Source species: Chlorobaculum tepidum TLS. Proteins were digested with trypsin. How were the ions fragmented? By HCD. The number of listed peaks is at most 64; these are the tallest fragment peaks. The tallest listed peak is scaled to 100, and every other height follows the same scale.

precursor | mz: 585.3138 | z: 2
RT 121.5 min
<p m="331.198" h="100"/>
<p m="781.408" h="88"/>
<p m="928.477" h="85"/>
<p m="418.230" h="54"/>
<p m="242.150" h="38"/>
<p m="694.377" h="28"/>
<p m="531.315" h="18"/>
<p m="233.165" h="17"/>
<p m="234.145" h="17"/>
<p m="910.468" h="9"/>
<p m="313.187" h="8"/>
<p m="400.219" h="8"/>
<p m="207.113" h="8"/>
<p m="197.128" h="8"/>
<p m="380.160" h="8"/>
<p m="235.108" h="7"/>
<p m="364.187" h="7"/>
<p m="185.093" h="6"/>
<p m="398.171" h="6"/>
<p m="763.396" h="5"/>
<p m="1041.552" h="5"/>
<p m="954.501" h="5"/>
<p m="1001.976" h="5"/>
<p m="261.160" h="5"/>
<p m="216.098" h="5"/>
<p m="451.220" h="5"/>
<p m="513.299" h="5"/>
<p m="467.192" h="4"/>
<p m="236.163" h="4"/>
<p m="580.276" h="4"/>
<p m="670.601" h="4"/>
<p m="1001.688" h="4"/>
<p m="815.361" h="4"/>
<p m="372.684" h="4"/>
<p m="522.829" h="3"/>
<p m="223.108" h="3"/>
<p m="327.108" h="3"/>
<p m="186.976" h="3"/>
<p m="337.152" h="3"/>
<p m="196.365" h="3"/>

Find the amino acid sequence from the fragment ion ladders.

A precursor at m/z 585.3138 with charge 2+ means a neutral mass of 1168.613 Da.

The y ions, taken from the C-terminus, build up from water plus a proton (19.018):
y2 234.145: +215.127 = possibly K + S
y3 331.198: +97.053 = P
y4 418.230: +87.032 = S
y5 531.315: +113.085 = L/I
y6 694.377: +163.062 = Y
y7 781.408: +87.031 = S
y8 928.477: +147.069 = F
y9 1041.552: +113.075 = L/I
Final y -> MH+: 128.07 = possibly Q, or A + G

From these steps alone: [128.07 Da]LFSYLSP[215.127 Da]. I and L are not distinguished.

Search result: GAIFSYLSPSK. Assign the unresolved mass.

GA weighs 128.059, for the gap of 128.07.
SK weighs 215.127, for the gap of 215.127.
The peptide's calculated mass is 1168.613 Da.

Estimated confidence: high, 99%
Interpreted peaks:
ion	m/z
y3	331.20
y7	781.41
y8	928.48
y4	418.23
b3	242.15
y6	694.38
y5	531.32
int IF-CO	233.17
y2	234.15
y8-H2O	910.47
y3-H2O	313.19
y4-H2O	400.22
int FS-CO	207.11
int FSY-H2O	380.16
int FS	235.11
int SYL	364.19
int SP	185.09
int FSY	398.17
y7-H2O	763.40
y9	1041.55
int IF	261.16
int SYLS	451.22
y5-H2O	513.30